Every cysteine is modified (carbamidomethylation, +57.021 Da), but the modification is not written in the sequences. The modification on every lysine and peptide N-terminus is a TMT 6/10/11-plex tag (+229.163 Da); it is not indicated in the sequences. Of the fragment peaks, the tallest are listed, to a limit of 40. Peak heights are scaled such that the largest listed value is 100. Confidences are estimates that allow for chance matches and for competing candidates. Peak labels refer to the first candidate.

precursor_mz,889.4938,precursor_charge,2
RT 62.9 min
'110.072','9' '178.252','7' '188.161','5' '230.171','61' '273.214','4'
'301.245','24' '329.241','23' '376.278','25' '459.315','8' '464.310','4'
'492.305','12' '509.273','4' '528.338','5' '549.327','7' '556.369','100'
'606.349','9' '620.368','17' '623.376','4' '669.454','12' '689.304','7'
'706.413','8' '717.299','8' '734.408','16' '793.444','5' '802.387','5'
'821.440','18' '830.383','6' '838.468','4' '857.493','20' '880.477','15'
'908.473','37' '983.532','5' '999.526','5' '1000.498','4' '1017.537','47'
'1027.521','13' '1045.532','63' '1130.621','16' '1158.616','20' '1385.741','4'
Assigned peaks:
- 376.278: y1 +K
- 620.368: y3 +PM[+15.9949]
- 329.241: b1 +V
- 492.305: b2 +Y
- 549.327: b3 +G
- 606.349: b4 +G
- 734.408: b5 +Q
- 821.440: b6 +S
- 908.473: b7 +S
- 1045.532: b8 +H
- 1158.616: b9 +I
- 459.315: y2-64
- 556.369: y3-64
- 669.454: y4-64
- 1385.741: y11-64
- 1027.521: b8-18
- 301.245: a1
- 464.310: a2
- 706.413: a5
- 793.444: a6
- 880.477: a7
- 1017.537: a8
- 1130.621: a9
- 857.493: parent-64(2+)
- 110.072: imm. H
- 230.171: cleaved tag
Hits:
1. VYGGQSSHIPM[+15.9949]K (0.99)
PTMs: oxidation on M11
Molecular formula: C73[13C]8H130N18[15N]2O22S
Mass error: +7.4 ppm
Backbone bonds with an ion: 10 of 11
Precursor neutral mass: 1776.973 Da
Order taken from the database: P10-M11

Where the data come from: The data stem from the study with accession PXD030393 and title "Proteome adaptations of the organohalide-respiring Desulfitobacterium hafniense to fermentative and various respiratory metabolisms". Organism: Desulfitobacterium hafniense DCB-2. Sample details: strain: DCB-2; material: cells; extract: OFF-Gel peptide fraction; fraction: 12. Cleaved with trypsin. Spectra were recorded on Orbitrap Fusion Lumos using HCD fragmentation.